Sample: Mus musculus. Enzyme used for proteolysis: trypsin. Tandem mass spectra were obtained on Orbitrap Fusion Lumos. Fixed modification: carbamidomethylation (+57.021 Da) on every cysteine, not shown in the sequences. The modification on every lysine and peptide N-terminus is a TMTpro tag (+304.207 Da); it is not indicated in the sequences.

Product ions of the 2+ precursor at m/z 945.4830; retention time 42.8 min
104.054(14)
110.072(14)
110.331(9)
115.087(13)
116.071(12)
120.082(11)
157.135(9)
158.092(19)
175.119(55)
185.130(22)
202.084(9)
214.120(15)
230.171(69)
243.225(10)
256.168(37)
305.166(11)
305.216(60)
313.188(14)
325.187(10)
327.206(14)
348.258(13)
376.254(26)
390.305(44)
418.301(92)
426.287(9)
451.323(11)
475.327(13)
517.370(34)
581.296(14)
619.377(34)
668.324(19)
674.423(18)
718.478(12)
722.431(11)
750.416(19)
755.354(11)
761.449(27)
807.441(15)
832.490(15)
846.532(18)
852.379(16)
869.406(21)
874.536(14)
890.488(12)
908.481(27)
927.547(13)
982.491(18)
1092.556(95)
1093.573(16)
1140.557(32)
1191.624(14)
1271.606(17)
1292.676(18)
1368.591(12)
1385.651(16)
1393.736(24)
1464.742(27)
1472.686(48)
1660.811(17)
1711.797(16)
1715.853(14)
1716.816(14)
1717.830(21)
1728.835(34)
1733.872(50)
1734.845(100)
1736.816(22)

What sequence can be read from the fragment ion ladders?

Precursor at m/z 945.4830 and 2+, hence neutral mass 1888.951 Da.

y series | from C-terminus | start H2O + H+ (19.018):
y1 175.119: +156.101 = R
y(n) 581.296: +406.177 = a gap that this step does not resolve
y(n) 668.324: +87.028 = S
y(n) 755.354: +87.030 = S
y(n) 869.406: +114.052 = N
y(n) 982.491: +113.085 = L/I
y(n) 1140.557: +158.066 = a gap, perhaps A + S, or G + T
y(n) 1271.606: +131.049 = M
y(n) 1385.651: +114.045 = N
y(n) 1472.686: +87.035 = S
From the end of the y ladder to the whole peptide (MH+): 417.27 = L/I with the terminal +304.21

The b ions, taken from the N-terminus, build up from a proton (1.007):
b1 418.301: +417.294 = L/I with the terminal +304.21
b3 619.377: +201.076 = a gap, perhaps N + S
b4 750.416: +131.039 = M
b5 807.441: +57.025 = G
b6 908.481: +101.040 = T
b(n) 1715.853: +807.372 = a gap that this step does not resolve
Taking water and the last b ion from MH+ leaves 156.10 = R

Putting the steps together: LSNMGTLNSS<406.177>R. This is not a full sequence. Read L as L or I.

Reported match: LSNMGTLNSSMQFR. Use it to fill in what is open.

- MQF: calculated 406.167, observed 406.177
Calculated mass 1888.946 Da; observed 1888.951 Da.

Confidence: high
Peaks accounted for: y1 at 175.12; y4 at 581.30; y5 at 668.32; y6 at 755.35; y7 at 869.41; y8 at 982.49; y10 at 1140.56; y11 at 1271.61; y12 at 1385.65; y13 at 1472.69; b1 at 418.30; b3 at 619.38; b4 at 750.42; b5 at 807.44; b6 at 908.48; b13 at 1715.85; y1-NH3 at 158.09; y2-NH3 at 305.17; y7-NH3 at 852.38; y12-NH3 at 1368.59; b6-H2O at 890.49; b10-NH3 at 1292.68; a1 at 390.31; imm M at 104.05; imm F at 120.08; whole tag at 305.22